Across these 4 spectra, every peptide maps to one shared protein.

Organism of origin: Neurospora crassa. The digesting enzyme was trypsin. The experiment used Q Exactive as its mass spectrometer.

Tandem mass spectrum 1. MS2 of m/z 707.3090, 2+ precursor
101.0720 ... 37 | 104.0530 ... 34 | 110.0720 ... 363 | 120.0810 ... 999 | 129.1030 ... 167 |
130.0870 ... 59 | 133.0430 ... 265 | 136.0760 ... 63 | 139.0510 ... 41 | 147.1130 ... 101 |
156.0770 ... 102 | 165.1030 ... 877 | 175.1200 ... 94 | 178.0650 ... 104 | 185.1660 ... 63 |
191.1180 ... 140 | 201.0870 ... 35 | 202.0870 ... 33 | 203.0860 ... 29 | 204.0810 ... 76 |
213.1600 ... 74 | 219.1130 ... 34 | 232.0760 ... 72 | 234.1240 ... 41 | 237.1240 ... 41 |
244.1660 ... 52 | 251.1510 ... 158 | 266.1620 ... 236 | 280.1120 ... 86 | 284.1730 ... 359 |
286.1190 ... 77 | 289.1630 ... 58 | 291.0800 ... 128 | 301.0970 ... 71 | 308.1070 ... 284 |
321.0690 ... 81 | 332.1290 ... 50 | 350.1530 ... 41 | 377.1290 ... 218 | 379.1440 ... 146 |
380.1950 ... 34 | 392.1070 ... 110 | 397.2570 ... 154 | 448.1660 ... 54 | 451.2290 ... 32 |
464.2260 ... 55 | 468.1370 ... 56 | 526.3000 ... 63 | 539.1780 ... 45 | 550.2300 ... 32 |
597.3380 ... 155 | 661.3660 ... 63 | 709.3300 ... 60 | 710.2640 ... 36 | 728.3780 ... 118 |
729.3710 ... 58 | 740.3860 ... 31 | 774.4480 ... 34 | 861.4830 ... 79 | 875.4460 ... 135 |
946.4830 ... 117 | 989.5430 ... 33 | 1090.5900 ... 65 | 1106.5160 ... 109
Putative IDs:
* FC[+57.0215]C[+57.0215]AFMAELHK | 99%
Interpreted peaks: 147.11: y1, 284.17: y2, 397.26: y3, 526.30: y4, 597.34: y5, 728.38: y6, 875.45: y7, 946.48: y8, 1106.52: y9, 308.11: b2, 468.14: b3, 539.18: b4, 129.10: y1-H2O, 130.09: y1-NH3, 266.16: y2-H2O, 280.11: a2, 191.12: int AF-CO, 201.09: int AE, 203.09: int MA, 204.08: int C[+57.0215]A-CO, 219.11: int AF, 232.08: int C[+57.0215]A, 251.15: int LH, 321.07: int C[+57.0215]C[+57.0215], 332.13: int MAE, 350.15: int AFM, 379.14: int C[+57.0215]AF, 380.20: int ELH, 392.11: int C[+57.0215]C[+57.0215]A, 451.23: int AELH, 104.05: M immonium, 110.07: H immonium, 120.08: F immonium, 133.04: C(cam) immonium

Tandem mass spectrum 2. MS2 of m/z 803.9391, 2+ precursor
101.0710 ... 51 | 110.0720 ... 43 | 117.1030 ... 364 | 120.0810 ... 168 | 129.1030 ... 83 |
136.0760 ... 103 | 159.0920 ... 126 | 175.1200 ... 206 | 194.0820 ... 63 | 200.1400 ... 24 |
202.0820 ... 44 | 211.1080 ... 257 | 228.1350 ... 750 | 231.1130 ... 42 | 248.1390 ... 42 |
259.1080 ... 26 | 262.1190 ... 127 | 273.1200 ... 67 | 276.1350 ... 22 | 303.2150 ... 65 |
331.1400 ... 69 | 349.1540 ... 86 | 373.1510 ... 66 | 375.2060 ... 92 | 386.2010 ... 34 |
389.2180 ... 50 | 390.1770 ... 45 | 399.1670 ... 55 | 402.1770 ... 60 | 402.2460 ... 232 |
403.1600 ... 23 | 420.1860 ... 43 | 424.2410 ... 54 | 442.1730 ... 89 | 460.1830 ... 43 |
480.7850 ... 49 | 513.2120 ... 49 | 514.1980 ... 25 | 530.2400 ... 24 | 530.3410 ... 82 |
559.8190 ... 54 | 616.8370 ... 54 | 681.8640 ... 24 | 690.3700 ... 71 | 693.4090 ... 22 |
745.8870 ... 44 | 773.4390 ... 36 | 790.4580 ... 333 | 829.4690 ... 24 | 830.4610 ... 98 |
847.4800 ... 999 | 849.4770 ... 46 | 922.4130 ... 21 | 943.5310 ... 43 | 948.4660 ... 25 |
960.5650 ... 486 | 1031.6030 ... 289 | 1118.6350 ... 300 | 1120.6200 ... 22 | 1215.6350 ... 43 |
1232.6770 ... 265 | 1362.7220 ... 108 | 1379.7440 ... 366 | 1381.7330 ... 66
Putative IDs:
* VQFNSALGPYKGGLR | 99%
Interpreted peaks: 175.12: y1, 402.25: y4, 530.34: y5, 693.41: y6, 790.46: y7, 847.48: y8, 424.24: y8++, 960.57: y9, 480.79: y9++, 1031.60: y10, 1118.64: y11, 559.82: y11++, 1232.68: y12, 616.84: y12++, 1379.74: y13, 690.37: y13++, 228.14: b2, 375.21: b3, 773.44: y7-NH3, 830.46: y8-NH3, 943.53: y9-NH3, 1362.72: y13-NH3, 681.86: y13-NH3++, 745.89: y14-NH3++, 211.11: b2-NH3, 200.14: a2, 202.08: int NS, 248.14: int QF-CO, 262.12: int FN, 273.12: int NSA, 276.14: int QF, 331.14: int FNS-H2O, 349.15: int FNS, 386.20: int NSAL, 389.22: int PYK, 390.18: int QFN, 420.19: int FNSA, 101.07: Q immonium, 120.08: F immonium, 136.08: Y immonium

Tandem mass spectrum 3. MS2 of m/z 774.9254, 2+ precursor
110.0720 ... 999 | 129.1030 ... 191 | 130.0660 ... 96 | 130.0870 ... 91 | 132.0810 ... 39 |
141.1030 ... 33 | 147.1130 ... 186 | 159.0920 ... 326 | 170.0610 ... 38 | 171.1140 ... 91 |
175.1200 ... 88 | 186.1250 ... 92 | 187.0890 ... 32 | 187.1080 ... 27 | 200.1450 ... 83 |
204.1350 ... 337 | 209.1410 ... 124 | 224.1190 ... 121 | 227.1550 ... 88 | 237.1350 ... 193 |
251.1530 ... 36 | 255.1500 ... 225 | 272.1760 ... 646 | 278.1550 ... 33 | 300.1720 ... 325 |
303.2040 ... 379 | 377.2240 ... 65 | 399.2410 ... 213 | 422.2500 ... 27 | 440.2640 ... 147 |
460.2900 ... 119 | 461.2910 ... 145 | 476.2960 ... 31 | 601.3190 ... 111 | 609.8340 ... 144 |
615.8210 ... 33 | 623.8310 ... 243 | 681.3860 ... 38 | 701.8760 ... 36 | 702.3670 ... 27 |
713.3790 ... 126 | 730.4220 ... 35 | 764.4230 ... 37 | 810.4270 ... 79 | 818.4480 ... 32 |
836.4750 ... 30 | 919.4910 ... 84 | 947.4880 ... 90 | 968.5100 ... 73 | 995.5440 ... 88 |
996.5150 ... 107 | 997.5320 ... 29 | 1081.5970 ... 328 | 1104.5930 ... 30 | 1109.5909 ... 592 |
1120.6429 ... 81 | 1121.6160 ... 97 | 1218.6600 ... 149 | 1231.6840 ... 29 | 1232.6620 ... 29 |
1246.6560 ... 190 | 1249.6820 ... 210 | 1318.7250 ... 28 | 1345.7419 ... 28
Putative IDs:
* WIEGARPWLHVGK | 98%
Interpreted peaks: 147.11: y1, 204.14: y2, 303.20: y3, 440.26: y4, 836.48: y7, 1120.64: y10, 1249.68: y11, 300.17: b2, 713.38: b6, 810.43: b7, 996.52: b8, 1109.59: b9, 1246.66: b10, 623.83: b10++, 1345.74: b11, 701.88: b12++, 129.10: y1-H2O, 130.09: y1-NH3, 186.13: y2-H2O, 187.11: y2-NH3, 422.25: y4-H2O, 1231.68: y11-H2O, 1232.66: y11-NH3, 272.18: a2, 968.51: a8, 1081.60: a9, 1218.66: a10, 209.14: int HV-CO, 237.14: int HV, 251.15: int LH, 110.07: H immonium, 159.09: W immonium

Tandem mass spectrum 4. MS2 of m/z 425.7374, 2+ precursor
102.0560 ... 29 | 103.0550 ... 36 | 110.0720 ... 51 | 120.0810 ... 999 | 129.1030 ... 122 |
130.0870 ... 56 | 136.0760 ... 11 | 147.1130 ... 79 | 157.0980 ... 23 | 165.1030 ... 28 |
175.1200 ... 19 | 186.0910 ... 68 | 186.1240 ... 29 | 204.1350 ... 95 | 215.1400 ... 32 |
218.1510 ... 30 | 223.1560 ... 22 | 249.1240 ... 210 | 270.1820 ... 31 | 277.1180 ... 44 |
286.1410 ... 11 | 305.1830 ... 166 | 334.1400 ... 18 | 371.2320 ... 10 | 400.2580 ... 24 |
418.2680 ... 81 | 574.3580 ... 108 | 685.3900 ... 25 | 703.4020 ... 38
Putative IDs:
* FEGVLTGK | 99%
Interpreted peaks: 147.11: y1, 204.14: y2, 305.18: y3, 418.27: y4, 574.36: y6, 703.40: y7, 277.12: b2, 334.14: b3, 129.10: y1-H2O, 130.09: y1-NH3, 186.12: y2-H2O, 400.26: y4-H2O, 685.39: y7-H2O, 249.12: a2, 157.10: int GV, 215.14: int LT, 270.18: int GVL, 286.14: int EGV, 371.23: int GVLT, 102.06: E immonium, 120.08: F immonium

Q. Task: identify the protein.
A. NADP-specific glutamate dehydrogenase (gdh, P00369).

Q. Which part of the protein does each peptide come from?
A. VQFNSALGPYKGGLR (68-82), FCCAFMAELHK (132-142), FEGVLTGK (176-183), WIEGARPWLHVGK (292-304).

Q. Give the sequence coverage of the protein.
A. Sequence coverage: 47/454 residues, 10%.